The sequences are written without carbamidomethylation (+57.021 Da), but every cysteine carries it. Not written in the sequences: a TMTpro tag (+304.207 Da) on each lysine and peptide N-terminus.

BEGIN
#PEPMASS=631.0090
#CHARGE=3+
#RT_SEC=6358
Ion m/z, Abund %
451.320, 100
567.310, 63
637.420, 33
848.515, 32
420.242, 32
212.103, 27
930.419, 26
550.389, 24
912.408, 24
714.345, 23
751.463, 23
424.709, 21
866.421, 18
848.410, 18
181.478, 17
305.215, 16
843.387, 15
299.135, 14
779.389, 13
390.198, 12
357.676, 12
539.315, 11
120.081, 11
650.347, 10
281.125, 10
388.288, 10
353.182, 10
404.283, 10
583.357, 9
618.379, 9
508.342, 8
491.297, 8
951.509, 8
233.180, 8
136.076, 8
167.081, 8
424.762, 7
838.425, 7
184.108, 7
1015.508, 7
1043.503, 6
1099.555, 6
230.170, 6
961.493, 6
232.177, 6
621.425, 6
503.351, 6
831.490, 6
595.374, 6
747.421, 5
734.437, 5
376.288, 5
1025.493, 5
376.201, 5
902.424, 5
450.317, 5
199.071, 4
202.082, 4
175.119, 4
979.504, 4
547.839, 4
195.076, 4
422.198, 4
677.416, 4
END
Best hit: DFM(+15.99)ESLPNSVK (99%)
Modified residues: oxidation on M3
Theoretical neutral mass: 1890.0054 Da
Mass error: -0.1 ppm
Matched intensity: 68%
From protein: Nucleosome assembly protein 1-like 5 (Nap1l5, Q9JJF0)
Organism: Mus musculus
Ions assigned: 451.32 y1; 550.39 y2; 637.42 y3; 751.46 y4; 848.52 y5; 424.76 y5++; 420.24 b1; 567.31 b2; 714.35 b3; 843.39 b4; 930.42 b5; 1043.50 b6; 734.44 y4-NH3; 831.49 y5-NH3; 650.35 b3-CH4SO; 779.39 b4-CH4SO; 866.42 b5-CH4SO; 912.41 b5-H2O; 979.50 b6-CH4SO; 1025.49 b6-H2O; 539.32 a2; 902.42 a5; 1015.51 a6; 184.11 internal PN-CO; 202.08 internal NS; 212.10 internal PN; 281.13 internal PNS-H2O; 299.14 internal PNS; 120.08 immonium F; 305.22 intact tag

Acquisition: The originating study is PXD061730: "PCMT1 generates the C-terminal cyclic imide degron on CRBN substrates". The study covers Homo sapiens and Mus musculus. Recorded for this sample: run type: fraction series; material: hippocampus; tmt channels: wild type and Crbn knockout mice (4 each); fraction: 4. The proteins had been digested by trypsin. How were the spectra acquired? On Orbitrap Eclipse, using HCD.